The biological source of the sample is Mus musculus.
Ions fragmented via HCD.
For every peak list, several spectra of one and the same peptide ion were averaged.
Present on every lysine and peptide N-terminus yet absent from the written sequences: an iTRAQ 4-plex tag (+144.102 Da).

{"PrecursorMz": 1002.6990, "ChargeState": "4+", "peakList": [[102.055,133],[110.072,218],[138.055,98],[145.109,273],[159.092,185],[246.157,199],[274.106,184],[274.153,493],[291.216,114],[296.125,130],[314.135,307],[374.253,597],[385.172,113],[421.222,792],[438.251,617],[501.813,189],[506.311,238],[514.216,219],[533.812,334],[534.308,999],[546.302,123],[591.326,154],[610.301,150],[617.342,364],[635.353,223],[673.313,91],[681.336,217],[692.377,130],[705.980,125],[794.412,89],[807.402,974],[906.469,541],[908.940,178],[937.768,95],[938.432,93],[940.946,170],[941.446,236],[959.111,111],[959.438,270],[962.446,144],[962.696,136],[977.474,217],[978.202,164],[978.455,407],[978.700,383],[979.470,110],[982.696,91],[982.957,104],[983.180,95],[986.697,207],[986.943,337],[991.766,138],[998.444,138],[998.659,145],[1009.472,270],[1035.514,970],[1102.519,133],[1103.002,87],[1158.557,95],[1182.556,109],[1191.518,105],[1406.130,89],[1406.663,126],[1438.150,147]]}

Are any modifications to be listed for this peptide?
Yes, list phosphorylation on S18 and oxidation on M30.

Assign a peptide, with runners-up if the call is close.
EFITGDVEPTDAESAWHS(+79.97)ENEEEDKLAGDM(+15.99)K
Probability correct: 0.95

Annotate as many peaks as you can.
y1 +K: 291.22
y2 +M(+15.99): 438.25
y4 +GD: 610.30
y5 +A: 681.34
y6 +L: 794.41
y7^2+ +K: 533.81
y8^2+ +D: 591.33
y15^3+: 705.98
y23^3+: 991.77
b1 +E: 274.15
b2 +F: 421.22
b3 +I: 534.31
b4 +T: 635.35
b5 +G: 692.38
b6 +D: 807.40
b7 +V: 906.47
b8 +E: 1035.51
y2-CH4SO: 374.25
y4-CH4SO: 546.30
y7-CH4SO^2+: 501.81
y14-H3PO4^2+: 940.95
y15-H3PO4^2+: 1009.47
y16-H3PO4^2+: 1102.52
y23-H3PO4^2+: 1438.15
b4-H2O: 617.34
a1: 246.16
a3: 506.31
precursor-H3PO4^4+: 978.20
precursor-CH4SO^4+: 986.70
precursor-NH3^4+: 998.44
int(TGD): 274.11
int(PTD-H2O): 296.13
int(PTD): 314.14
int(PTDA): 385.17
int(PTDAE): 514.22
Imm-E: 102.06
Imm-H: 110.07
Imm-W: 159.09
cleaved tag: 145.11
y14-H3PO4^2+ M+1: 941.45
precursor-H3PO4^4+ M+1: 978.46
precursor-H3PO4^4+ M+2: 978.70
precursor-CH4SO^4+ M+1: 986.94
y16-H3PO4^2+ M+1: 1103.00

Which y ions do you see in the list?
y1, y2, y4, y5, y6, y7, y8, y15 and y23.

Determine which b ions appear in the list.
b1, b2, b3, b4, b5, b6, b7 and b8.